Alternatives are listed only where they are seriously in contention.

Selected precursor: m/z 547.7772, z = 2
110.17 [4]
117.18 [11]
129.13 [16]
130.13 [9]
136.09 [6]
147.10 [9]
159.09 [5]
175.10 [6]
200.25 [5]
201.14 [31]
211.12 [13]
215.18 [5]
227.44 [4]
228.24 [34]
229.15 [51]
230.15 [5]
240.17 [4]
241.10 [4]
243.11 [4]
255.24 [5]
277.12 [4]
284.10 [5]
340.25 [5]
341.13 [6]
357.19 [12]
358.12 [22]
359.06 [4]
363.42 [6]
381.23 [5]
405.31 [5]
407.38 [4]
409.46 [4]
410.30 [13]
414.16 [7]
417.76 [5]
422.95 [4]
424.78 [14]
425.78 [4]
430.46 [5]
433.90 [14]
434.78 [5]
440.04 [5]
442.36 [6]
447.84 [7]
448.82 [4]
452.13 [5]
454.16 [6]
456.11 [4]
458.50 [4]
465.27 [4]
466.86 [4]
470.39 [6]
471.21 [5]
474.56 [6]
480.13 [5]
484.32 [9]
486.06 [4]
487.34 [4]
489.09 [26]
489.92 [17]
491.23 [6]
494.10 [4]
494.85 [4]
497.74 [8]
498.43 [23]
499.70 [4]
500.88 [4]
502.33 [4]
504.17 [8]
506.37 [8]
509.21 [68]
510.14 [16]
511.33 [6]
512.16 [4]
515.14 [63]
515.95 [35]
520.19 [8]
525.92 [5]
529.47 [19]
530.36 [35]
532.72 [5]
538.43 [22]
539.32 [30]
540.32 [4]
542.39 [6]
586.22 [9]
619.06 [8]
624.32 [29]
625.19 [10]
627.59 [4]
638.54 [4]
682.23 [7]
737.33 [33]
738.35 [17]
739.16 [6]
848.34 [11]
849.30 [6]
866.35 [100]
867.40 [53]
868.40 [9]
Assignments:
mz,ion
129.13,y1-H2O
147.10,y1
201.14,a2
211.12,b2-H2O
229.15,b2
284.10,y2
358.12,b3
359.06,b3 isotope
424.78,y8-H2O²⁺
433.90,y8²⁺
454.16,b4-NH3
471.21,b4
498.43,y9²⁺
509.21,y5
510.14,y5 isotope
586.22,b5
624.32,y6
625.19,y6 isotope
737.33,y7
738.35,y7 isotope
848.34,y8-H2O
866.35,y8
867.40,y8 isotope
Putative peptide: VQ(+0.98)ELDPAGHK (confidence 0.98)
Mods: deamidation on Q2 | Chemical formula: C47H75N13O17 | Mass error: -0.5 ppm | Observed mass: 1093.540 Da | Stretches of unproven order: P6-G8

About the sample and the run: Digest: trypsin. Fragmented using HCD. Fragment m/z values are accurate only to about 0.5.